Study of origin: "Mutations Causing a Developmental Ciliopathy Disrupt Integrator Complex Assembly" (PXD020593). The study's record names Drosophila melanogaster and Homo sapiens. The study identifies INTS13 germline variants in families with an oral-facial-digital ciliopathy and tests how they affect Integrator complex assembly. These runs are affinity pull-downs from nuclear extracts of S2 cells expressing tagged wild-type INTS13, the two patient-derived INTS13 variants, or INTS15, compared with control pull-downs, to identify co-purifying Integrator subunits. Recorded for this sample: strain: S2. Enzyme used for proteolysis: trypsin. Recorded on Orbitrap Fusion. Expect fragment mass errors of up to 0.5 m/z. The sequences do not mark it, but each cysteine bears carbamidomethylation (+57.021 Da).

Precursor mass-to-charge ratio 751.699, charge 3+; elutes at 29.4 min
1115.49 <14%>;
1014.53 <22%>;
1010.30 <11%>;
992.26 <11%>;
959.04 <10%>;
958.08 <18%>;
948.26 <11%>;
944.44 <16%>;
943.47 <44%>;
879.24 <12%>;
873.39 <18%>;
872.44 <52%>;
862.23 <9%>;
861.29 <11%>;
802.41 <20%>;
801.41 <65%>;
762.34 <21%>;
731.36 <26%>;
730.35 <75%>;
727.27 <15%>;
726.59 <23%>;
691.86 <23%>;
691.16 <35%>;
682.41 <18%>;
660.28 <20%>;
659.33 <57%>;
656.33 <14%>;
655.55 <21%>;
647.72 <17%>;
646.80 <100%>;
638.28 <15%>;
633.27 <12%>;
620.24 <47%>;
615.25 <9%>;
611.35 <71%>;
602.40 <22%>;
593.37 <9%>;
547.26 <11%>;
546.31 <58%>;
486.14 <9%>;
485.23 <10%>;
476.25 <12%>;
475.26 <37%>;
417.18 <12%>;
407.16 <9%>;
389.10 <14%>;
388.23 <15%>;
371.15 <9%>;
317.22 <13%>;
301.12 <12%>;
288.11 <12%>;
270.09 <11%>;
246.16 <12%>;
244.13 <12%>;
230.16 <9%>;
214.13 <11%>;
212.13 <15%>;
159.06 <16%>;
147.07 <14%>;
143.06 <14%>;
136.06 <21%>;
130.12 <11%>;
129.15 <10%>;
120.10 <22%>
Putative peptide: EGTFSENNMQTAAAAALASAAVK, 99%
Modifications: none | Formula: C94H153N27O35S | Theoretical neutral mass: 2252.0743 Da | Intensity explained: 74% | Backbone bonds with an ion: 16 of 22 | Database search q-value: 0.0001 | Source protein: Brahma associated protein 155 kDa (mor, Q9VF03) | Location: 938-960 | Residues the ladder does not order: E1-T3, F4-N8
Annotation: 120.10 is imm(F), 147.07 is y1, 159.06 is a2 or y3 2+, 246.16 is y2, 270.09 is b3-H2O, 288.11 is b3, 317.22 is y3, 371.15 is y4-NH3, 388.23 is y4, 407.16 is a4, 417.18 is b4-H2O, 475.26 is y5, 476.25 is y5 M+1, 546.31 is y6, 547.26 is y6 M+1, 611.35 is b11-H2O 2+, 620.24 is b11 2+, 633.27 is b6-H2O, 646.80 is b12-H2O 2+, 659.33 is y7, 660.28 is y7 M+1, 682.41 is b13-H2O 2+, 691.16 is b13 2+, 727.27 is b14 2+, 730.35 is y8, 731.36 is y8 M+1, 762.34 is b15 2+, 801.41 is y9, 802.41 is y9 M+1, 861.29 is b8-H2O, 872.44 is y10, 873.39 is y10 M+1, 879.24 is b8, 943.47 is y11, 944.44 is y11 M+1, 1010.30 is b9, 1014.53 is y12, 1115.49 is y13